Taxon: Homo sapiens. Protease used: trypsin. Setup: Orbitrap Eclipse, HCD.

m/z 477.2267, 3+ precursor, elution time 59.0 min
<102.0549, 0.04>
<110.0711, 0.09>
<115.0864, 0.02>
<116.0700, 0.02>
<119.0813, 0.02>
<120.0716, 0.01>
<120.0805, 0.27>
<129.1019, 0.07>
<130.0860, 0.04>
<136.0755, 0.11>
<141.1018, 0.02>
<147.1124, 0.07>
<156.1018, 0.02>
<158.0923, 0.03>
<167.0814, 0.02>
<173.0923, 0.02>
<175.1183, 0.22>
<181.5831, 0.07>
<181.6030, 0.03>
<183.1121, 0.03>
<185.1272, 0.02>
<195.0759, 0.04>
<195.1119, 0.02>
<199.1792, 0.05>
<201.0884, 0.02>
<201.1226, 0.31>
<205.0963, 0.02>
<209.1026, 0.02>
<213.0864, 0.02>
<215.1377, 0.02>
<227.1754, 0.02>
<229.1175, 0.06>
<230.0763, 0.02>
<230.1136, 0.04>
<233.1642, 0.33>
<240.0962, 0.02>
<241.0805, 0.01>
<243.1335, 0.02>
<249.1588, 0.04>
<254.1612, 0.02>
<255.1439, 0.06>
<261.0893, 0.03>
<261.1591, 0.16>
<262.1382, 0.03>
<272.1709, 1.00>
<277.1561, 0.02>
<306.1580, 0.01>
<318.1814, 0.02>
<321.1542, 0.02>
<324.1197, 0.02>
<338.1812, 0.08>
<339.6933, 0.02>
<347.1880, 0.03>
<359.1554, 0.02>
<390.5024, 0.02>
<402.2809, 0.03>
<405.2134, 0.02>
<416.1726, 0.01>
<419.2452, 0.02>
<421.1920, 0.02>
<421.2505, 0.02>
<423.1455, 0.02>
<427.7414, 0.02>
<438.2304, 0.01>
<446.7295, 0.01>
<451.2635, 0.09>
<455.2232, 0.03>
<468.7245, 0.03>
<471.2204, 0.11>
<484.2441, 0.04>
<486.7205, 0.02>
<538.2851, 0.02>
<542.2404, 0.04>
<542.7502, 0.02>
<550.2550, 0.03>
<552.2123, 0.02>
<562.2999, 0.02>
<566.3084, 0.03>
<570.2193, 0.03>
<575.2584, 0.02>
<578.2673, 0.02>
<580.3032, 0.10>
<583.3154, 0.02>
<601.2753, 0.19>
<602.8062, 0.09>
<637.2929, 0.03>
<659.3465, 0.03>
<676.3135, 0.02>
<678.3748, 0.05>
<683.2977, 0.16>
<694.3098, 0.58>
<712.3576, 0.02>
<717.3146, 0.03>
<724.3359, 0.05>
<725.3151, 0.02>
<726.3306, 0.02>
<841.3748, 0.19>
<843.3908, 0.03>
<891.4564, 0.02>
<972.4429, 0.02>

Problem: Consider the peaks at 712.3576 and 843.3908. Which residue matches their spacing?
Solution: Between the peaks lies a gap of 131.0332, matching methionine (M), for which the residue mass is 131.0405.

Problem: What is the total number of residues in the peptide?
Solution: 12 residues.

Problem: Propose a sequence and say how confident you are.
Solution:
1. DLTQEMEVHAEK - 99%

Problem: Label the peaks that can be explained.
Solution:
a2	201.12
y10^2	601.28
p-18^3	471.22
imm H	110.07
y1-18	129.10
y1	147.11
b2	229.12
b9^2	542.24
imm E	102.05
y1-17	130.09
y4	484.24
y3	347.19
y7	843.39
y8	972.44
y6	712.36
y5	583.32
y8^2	486.72
Likely co-fragmented peptide: IFGSYDPR, 2+, precursor 477.74. Ions: y1 175.12, b2 261.16, y2 272.17, b3 318.18, b4 405.21, y4 550.26, y5 637.29, b6 683.30, y6 694.31, y7 841.37